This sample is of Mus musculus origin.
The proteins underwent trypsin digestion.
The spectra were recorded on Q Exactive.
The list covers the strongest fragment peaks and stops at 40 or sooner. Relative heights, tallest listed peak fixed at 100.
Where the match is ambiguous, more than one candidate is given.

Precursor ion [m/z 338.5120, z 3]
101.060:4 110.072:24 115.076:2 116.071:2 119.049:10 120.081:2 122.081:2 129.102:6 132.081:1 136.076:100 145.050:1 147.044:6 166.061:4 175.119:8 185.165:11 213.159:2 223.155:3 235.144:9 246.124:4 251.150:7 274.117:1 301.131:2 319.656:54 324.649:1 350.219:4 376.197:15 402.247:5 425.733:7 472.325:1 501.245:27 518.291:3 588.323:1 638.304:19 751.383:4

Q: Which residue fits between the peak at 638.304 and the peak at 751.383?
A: Spacing 113.079 -> leucine or isoleucine (L/I), residue mass 113.084.

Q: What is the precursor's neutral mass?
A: 1012.514 Da, from (m/z − 1.00728) × 3.

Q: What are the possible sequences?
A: YVLHYYR
Confidence: almost certain, 99%

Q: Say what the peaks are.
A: 136.08 -> Y immonium, 319.66 -> y4(2+), 501.25 -> y3, 110.07 -> H immonium, 638.30 -> y4, 376.20 -> y5(2+), 185.17 -> int VL-CO, 235.14 -> a2, 175.12 -> y1, 251.15 -> int LH, 425.73 -> y6(2+), 350.22 -> int VLH, 751.38 -> y5, 223.16 -> int LH-CO, 213.16 -> int VL, 301.13 -> int HY

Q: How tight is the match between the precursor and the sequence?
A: The mass error is +1.1 ppm, as the calculated m/z is 338.5116.

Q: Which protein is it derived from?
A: Potassium voltage-gated channel subfamily V member 1 (Kcnv1, Q8BZN2), residues 115 to 121.

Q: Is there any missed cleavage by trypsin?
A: No missed cleavages.